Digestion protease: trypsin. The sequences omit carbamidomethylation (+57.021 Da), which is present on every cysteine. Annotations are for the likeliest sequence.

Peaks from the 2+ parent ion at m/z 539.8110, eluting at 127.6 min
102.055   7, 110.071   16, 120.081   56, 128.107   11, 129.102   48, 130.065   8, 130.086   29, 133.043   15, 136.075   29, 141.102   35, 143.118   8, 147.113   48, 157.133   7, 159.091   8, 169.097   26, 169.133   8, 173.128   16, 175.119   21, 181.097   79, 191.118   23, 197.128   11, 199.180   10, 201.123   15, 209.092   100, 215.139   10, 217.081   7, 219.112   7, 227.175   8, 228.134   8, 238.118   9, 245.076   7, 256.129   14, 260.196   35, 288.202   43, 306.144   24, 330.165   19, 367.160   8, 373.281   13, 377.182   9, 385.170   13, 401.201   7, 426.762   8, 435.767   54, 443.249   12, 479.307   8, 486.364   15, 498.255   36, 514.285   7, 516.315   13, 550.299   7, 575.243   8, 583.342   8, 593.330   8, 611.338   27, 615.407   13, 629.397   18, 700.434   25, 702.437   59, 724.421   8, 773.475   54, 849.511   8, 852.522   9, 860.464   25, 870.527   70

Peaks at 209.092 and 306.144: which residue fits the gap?
That is a gap of 97.052, so it matches proline (P) (residue mass 97.053).

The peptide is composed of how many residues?
Residues: 10.

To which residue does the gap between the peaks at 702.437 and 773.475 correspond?
The gap amounts to 71.038; the matching residue is alanine (A) at residue mass 71.037.

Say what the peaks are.
147.113 y1, 260.196 y2, 373.281 y3, 486.364 y4, 615.407 y5, 702.437 y6, 773.475 y7, 870.527 y8, 435.767 y8(2+), 209.092 b2, 306.144 b3, 377.182 b4, 129.102 y1-H2O, 130.086 y1-NH3, 852.522 y8-H2O, 426.762 y8-H2O(2+), 575.243 b6-H2O, 181.097 a2, 141.102 internal PA-CO, 169.097 internal PA, 199.180 internal LI-CO, 217.081 internal SE, 227.175 internal LI, 238.118 internal PAS-H2O, 256.129 internal PAS, 330.165 internal SEL, 385.170 internal PASE, 401.201 internal ASEL, 443.249 internal SELI, 498.255 internal PASEL, 611.338 internal PASELI, 102.055 imm. E

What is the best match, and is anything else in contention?
* [Gln->pyro-Glu]-QPPASELILK (prob. 99%)

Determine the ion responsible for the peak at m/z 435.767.
m/z 435.767 represents y8(2+), namely the last 8 residues (PASELILK), charge 2+.

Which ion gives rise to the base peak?
m/z 209.092 = b2; the first 2 residues (QP), charge 1+.

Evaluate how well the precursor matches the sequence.
The deviation from the calculated m/z of 539.8108 is +0.4 ppm.